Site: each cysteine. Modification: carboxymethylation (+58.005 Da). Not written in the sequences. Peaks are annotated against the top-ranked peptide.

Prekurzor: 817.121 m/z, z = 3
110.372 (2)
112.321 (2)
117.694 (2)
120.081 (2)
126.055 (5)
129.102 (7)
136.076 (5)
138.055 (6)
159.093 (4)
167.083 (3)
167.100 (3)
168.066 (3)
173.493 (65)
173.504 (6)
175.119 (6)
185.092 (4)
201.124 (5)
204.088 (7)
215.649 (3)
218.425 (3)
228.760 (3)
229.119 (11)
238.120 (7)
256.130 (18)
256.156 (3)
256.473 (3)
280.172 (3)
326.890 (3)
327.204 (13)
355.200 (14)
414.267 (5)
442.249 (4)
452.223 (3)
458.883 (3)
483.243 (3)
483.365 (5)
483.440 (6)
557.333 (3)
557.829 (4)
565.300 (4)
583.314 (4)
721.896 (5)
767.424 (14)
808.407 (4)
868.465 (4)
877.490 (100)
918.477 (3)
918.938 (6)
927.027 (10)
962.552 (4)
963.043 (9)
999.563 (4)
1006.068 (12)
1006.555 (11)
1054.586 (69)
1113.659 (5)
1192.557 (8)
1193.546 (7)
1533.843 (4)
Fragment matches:
- 120.081: F immonium
- 167.083: internal-PS-H2O
- 175.119: y1
- 185.092: internal-PS
- 201.124: a2
- 229.119: b2
- 238.120: internal-PSA-H2O
- 256.130: internal-PSA
- 355.200: internal-PSAV
- 557.333: y9++
- 721.896: y12++
- 877.490: y15++
- 927.027: y16++
- 962.552: y17++
- 1006.068: y18++
- 1054.586: y19++
- 1113.659: y9
Best candidate: LDIPSAVPLTAEEPSFLQPLRR, probable
Modifications: none | Formula: C111H181N29O33 | Share of listed intensity explained: 51% | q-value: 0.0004 | Organism: Homo sapiens

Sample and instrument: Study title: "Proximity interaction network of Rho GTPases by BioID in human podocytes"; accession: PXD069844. Taxon: Homo sapiens. The sample: material: immortalized podocytes, streptavidin pulldown; treatment: BioID bait Cdc42; genotype: wild type. Proteolysis: trypsin. The instrument was Orbitrap Fusion.